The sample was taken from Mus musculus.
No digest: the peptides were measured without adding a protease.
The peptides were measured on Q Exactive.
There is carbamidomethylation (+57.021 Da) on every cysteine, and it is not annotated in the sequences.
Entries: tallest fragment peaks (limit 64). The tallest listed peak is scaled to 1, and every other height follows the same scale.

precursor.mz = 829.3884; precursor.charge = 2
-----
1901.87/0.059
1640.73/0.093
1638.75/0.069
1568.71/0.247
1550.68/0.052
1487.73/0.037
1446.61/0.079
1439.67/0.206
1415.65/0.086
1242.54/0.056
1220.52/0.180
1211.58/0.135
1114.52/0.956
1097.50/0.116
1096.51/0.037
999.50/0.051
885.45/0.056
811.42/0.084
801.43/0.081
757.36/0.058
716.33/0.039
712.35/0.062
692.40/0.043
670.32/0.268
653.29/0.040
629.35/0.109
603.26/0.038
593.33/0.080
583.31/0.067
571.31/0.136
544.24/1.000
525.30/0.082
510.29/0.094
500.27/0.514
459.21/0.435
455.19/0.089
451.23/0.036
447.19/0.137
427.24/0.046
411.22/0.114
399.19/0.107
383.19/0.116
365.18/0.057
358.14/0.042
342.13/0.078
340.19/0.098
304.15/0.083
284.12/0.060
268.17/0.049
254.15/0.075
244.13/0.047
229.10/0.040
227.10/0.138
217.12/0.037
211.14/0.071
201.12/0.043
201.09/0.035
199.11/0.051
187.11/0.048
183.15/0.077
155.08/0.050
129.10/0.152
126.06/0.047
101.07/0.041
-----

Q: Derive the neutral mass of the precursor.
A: That works out to 1656.762 Da: (m/z − 1.00728) × 2.

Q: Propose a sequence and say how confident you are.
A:
1) RGNVAGDSKNDPPMEA (very likely, 90%)

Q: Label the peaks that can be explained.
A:
201.09,y2-H2O
229.10,PM internal
358.14,PME internal
427.24,b4
447.19,y4
455.19,PPME internal
544.24,y5
653.29,b7-NH3
670.32,b7
757.36,b8
885.45,b9
999.50,b10
1096.51,b11-H2O
1097.50,b11-NH3
1114.52,b11
1211.58,b12
1439.67,b14
1568.71,b15

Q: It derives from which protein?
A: Elongation factor 1-alpha 1 (Eef1a1, P10126), residues 322 to 337.